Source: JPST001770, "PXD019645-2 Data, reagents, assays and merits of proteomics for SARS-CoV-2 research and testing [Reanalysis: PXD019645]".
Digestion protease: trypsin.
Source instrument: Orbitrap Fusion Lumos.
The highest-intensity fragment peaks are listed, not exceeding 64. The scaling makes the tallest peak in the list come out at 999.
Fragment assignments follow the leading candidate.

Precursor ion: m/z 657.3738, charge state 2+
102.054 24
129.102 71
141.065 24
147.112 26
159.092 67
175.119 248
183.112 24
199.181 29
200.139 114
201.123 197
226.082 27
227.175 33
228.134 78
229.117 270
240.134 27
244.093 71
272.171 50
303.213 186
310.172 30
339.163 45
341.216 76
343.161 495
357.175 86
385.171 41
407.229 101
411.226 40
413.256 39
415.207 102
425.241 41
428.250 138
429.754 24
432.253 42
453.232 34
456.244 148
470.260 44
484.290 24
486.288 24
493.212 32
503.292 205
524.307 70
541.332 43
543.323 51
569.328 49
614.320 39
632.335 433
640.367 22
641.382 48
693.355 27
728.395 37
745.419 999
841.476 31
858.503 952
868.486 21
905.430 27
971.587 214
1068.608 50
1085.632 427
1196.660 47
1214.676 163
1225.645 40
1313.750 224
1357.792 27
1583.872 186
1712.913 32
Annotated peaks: {"175.119": "y1 +R", "303.213": "y2 +K", "432.253": "y3 +E", "503.292": "y4 +A", "632.335": "y5 +E", "745.419": "y6 +L", "858.503": "y7 +L", "429.754": "y7^2", "971.587": "y8 +L", "1085.632": "y9 +N", "543.323": "y9^2", "1214.676": "y10 +E", "229.117": "b2 +VE", "343.161": "b3 +N", "456.244": "b4 +L", "569.328": "b5 +L", "614.320": "y5-18", "728.395": "y6-17", "841.476": "y7-17", "1068.608": "y9-17", "1196.660": "y10-18", "201.123": "a2", "428.250": "a4", "541.332": "a5", "199.181": "int(LL-28)", "200.139": "int(NL-28)", "226.082": "int(EN-18)", "227.175": "int(LL)", "228.134": "int(NL)", "244.093": "int(EN)", "339.163": "int(ENL-18)", "341.216": "int(NLL)", "357.175": "int(ENL)", "470.260": "int(ENLL)", "102.054": "imm(E)"}
Suggested sequence: VENLLLEAEKR, probability 99%
PTMs: none; Elemental formula: C57H100N16O19; Monoisotopic mass: 1312.7351 Da; Error: -1.5 ppm; Intensity explained: 80%; Backbone bonds with an ion: 10 of 10; Measured neutral mass: 1312.733 Da; Order not fixed by the main ion series: none